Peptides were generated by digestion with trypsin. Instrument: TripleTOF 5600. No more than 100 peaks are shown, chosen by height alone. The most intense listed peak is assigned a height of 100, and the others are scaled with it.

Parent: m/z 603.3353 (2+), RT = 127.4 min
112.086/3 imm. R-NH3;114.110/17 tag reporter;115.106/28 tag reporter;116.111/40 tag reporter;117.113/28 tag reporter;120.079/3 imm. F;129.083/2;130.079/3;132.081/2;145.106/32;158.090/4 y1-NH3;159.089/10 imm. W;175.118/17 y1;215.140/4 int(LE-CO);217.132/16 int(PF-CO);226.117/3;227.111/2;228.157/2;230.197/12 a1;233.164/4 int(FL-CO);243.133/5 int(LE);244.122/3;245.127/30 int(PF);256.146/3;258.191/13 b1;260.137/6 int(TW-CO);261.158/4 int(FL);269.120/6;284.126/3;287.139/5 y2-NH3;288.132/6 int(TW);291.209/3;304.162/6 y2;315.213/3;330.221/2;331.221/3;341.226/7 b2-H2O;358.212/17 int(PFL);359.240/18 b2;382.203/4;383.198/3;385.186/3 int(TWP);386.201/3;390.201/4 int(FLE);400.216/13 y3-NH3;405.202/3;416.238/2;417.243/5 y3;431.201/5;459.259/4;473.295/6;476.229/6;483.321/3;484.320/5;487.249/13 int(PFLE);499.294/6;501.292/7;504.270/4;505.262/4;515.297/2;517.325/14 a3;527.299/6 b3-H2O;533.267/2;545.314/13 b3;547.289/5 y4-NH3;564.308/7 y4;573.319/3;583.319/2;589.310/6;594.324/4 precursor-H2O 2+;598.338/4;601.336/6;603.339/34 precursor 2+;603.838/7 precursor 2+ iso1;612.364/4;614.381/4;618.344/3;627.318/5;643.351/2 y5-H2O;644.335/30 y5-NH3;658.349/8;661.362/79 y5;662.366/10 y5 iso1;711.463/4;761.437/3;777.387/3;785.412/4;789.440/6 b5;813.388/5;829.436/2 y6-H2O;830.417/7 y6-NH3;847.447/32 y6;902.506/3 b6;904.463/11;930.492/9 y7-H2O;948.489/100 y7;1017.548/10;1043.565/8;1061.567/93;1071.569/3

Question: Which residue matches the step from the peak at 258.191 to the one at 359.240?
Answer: It works out to 101.049, which fits threonine (T) (residue mass 101.048).

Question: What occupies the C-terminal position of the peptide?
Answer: R, arginine.

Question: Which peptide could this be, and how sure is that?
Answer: (itraq4)-ITWPFLER
Match confidence: confident
Alternative assignments: none close

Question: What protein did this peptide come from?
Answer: Sulfite reductase [NADPH] flavoprotein alpha-component (DN052_11835, A0A2W1K3P6), residues 312 to 319 (shared; other genes: 1).

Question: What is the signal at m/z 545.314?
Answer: The annotation at m/z 545.314 is b3, which stands for the first 3 residues (ITW), charge 1+.